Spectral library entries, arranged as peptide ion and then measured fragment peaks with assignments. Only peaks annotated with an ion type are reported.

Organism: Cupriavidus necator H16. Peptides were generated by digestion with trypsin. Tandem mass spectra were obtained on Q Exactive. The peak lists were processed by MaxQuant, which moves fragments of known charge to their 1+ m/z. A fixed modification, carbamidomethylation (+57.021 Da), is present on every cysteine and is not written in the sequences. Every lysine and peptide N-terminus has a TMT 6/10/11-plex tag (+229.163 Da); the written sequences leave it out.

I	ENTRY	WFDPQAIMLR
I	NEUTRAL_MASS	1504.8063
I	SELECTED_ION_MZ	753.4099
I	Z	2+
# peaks
104.054 22.6 imm(M)
120.082 6.6 imm(F)
158.093 6.2 y1-NH3
175.120 42.0 y1
230.172 59.2 cleaved tag
271.178 8.3 y2-NH3
288.205 4.6 y2
297.157 7.9 int. PQA
388.256 7.2 a1
416.249 11.7 b1
563.320 5.9 b2
678.346 62.8 b3
828.478 100.0 y7
903.460 11.0 b5
974.494 14.7 b6
1087.579 5.7 b7
1090.574 6.8 y9
$$$$
Reliability: 99%

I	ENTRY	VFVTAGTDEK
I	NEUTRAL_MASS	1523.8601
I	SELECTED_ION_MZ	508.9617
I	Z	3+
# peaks
102.056 7.4 imm(E)
120.082 33.2 imm(F)
141.067 11.4 int. GT-H2O
145.098 10.8 int. TA-CO
159.077 9.5 int. GT
173.093 5.5 int. TA
199.072 7.5 int. TD-H2O
217.083 11.7 int. TD
230.171 97.7 cleaved tag
301.245 21.2 a1
376.277 88.9 y1
448.314 9.7 a2
476.309 100.0 b2
487.310 19.9 y2-H2O
505.320 63.2 y2
547.382 15.4 a3
575.377 66.3 b3
620.347 45.6 y3
658.415 69.2 b4-H2O
676.425 51.5 b4
721.396 7.7 y4
729.450 11.7 b5-H2O
747.461 16.6 b5
760.406 38.5 y5-H2O
778.416 11.0 y5
804.483 16.5 b6
831.443 7.9 y6-H2O
$$$$
Reliability: 99%

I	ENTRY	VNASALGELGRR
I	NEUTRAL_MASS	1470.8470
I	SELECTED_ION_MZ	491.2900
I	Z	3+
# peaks
102.056 7.7 imm(E)
112.088 14.3 imm(R-NH3)
158.093 12.8 y1-NH3
175.120 46.6 y1
230.171 69.4 cleaved tag
329.239 7.9 b1
371.217 5.9 y3-NH3
443.283 13.3 b2
484.300 6.5 y4-NH3
501.327 24.4 y4
514.321 17.4 b3
583.342 21.4 b4-H2O
601.352 24.0 b4
654.379 7.4 b5-H2O
672.389 30.2 b5
687.391 15.5 y6
783.446 6.3 y7-NH3
800.477 8.4 y7
1143.625 12.2 y11
1471.860 100.0 prec
$$$$
Reliability: 99%

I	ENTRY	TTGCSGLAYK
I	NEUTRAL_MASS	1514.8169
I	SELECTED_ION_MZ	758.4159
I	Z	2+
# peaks
136.076 3.2 imm(Y)
230.171 52.3 cleaved tag
303.225 3.0 a1
331.220 6.7 b1
376.277 17.1 y1
432.268 4.3 b2
539.341 8.7 y2
610.378 8.5 y3
621.325 2.7 a4
649.319 3.5 b4
749.419 3.7 prec-H2O^2
780.483 3.4 y5
793.375 6.3 b6
867.515 5.4 y6
878.466 4.1 a7
906.459 8.7 b7
977.494 9.0 b8
1084.567 3.9 y8
1140.552 5.1 b9
1185.620 5.9 y9
1515.829 100.0 prec
$$$$
Reliability: 99%